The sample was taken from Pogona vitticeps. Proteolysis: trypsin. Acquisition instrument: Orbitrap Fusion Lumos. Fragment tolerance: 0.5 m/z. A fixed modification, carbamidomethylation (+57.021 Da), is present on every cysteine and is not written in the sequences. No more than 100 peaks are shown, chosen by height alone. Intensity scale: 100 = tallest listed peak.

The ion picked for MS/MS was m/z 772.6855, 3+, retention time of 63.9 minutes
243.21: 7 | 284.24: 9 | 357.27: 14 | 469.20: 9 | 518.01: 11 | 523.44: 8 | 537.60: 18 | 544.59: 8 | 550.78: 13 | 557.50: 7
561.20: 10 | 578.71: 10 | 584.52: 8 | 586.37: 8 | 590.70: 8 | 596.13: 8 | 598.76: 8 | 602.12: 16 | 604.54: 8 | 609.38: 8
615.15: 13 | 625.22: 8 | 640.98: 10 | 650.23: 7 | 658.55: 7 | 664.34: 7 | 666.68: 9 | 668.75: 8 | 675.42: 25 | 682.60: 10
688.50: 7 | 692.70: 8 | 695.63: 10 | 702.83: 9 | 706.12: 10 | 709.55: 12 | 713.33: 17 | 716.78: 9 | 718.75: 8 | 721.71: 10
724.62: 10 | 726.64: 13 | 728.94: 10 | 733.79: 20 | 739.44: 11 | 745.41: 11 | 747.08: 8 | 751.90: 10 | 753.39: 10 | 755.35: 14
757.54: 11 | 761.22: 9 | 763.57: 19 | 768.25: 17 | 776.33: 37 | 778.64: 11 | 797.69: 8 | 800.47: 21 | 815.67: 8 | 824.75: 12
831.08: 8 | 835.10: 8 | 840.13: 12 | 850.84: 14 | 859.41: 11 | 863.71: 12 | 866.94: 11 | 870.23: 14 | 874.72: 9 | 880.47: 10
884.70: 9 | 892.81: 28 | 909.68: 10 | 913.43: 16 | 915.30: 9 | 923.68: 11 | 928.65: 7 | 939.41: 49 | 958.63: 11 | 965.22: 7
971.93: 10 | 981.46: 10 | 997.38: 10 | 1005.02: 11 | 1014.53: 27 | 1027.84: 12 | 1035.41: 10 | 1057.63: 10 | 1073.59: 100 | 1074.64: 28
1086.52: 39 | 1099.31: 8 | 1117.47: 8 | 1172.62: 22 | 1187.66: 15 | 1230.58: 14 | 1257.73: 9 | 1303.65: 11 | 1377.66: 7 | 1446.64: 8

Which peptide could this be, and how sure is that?
TGFYCKLCSLFYTNEDAAR
Posterior probability: 99%

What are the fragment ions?
561.20 is y5, 675.42 is y6, 776.33 is y7, 939.41 is y8, 1086.52 is y9, 1446.64 is y12, 469.20 is b4, 1117.47 is b9, 1230.58 is b10, 1377.66 is b11

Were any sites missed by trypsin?
1; cleavage was missed after K6.

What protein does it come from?
Matrin-3 isoform X1 (MATR3, A0A6J0T8A5), residues 836 to 854.